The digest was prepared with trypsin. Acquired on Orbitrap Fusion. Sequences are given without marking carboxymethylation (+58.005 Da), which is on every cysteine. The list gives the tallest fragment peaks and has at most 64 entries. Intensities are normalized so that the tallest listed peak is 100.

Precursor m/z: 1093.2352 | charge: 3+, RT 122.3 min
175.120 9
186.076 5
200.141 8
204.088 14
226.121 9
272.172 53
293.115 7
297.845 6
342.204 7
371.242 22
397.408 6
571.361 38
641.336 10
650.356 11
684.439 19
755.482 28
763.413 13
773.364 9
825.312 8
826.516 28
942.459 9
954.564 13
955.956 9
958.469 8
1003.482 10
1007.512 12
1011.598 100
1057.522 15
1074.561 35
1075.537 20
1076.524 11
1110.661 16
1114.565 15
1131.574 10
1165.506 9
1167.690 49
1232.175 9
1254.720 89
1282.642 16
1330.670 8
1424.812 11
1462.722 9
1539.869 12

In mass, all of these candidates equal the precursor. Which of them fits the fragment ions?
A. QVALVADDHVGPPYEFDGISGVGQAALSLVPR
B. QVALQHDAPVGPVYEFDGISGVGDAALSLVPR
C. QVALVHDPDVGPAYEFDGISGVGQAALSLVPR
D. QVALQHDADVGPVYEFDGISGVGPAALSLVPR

The answer is QVALVHDPDVGPAYEFDGISGVGQAALSLVPR, option C. b and y ions that find a matching peak: 16 for A, 7 for B, 19 for C and 8 for D.

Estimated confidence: secure, 99%
Matched peaks: y(1) 175.12; a(2) 200.14; internal GPA 226.12; y(2) 272.17; internal YE 293.12; y(3) 371.24; y(5) 571.36; b(13)-18(2+) 641.34; y(6) 684.44; y(7) 755.48; b(7) 763.41; y(8) 826.52; y(9) 954.56; b(18)(2+) 955.96; b(9)-17 958.47; b(19)-18(2+) 1003.48; y(10) 1011.60; b(10)-17 1057.52; b(10) 1074.56; y(11) 1110.66; b(11)-17 1114.57; b(11) 1131.57; y(12) 1167.69; y(13) 1254.72; b(13)-17 1282.64; y(15) 1424.81; b(14) 1462.72; y(16) 1539.87